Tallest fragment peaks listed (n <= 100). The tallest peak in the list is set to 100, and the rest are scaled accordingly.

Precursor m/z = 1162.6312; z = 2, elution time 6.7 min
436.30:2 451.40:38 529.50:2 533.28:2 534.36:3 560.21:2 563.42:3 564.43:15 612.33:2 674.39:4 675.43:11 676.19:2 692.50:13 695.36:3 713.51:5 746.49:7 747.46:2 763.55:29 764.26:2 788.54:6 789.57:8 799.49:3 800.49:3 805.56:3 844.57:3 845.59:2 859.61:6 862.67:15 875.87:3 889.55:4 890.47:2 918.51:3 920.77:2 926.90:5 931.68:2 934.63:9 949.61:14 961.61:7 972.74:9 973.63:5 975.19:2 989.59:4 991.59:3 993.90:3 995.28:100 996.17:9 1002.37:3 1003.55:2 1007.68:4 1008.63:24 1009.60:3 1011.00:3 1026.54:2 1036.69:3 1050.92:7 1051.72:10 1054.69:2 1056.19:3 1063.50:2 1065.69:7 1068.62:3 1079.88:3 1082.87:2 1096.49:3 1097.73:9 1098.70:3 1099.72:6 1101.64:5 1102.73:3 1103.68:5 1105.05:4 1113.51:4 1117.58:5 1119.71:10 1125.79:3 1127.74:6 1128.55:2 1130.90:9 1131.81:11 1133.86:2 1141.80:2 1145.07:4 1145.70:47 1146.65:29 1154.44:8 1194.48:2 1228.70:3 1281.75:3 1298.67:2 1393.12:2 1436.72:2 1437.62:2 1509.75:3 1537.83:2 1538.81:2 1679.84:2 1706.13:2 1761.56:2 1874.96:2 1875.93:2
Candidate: (+304.21)-NQQITHANNTVSNFK(+304.21)
Estimated probability: 99%
Monoisotopic mass: 2323.2530 Da
Mass error: -2.2 ppm
Share of listed intensity explained: 19%
Backbone bonds with an ion: 6 of 14
Protein match: Heat shock protein 105 kDa (HSPH1, Q92598)
Order not shown by the fragments: N1-Q3, T5-H6, N8-V11, S12-F14
What each peak is: 451.40 is y_1, 763.55 is b_11++, 1008.63 is b_6-H2O, 675.43 is b_3, 1097.73 is b_7, 788.54 is b_4, 1098.70 is b_7 isotope, 799.49 is y_4, 1281.75 is y_9-NH3, 1298.67 is y_9, 1026.54 is b_6, 529.50 is b_2-H2O

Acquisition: The analysed material came from Homo sapiens. The sample: strain: HEK293T; material: cultured cells; extract: AHA-labelled newly synthesized proteins, streptavidin enrichment. Proteolytic enzyme: trypsin. Spectra were acquired by CID fragmentation; the instrument was Orbitrap Fusion Lumos. Fragments were measured at unit resolution, so match them within 0.5 m/z.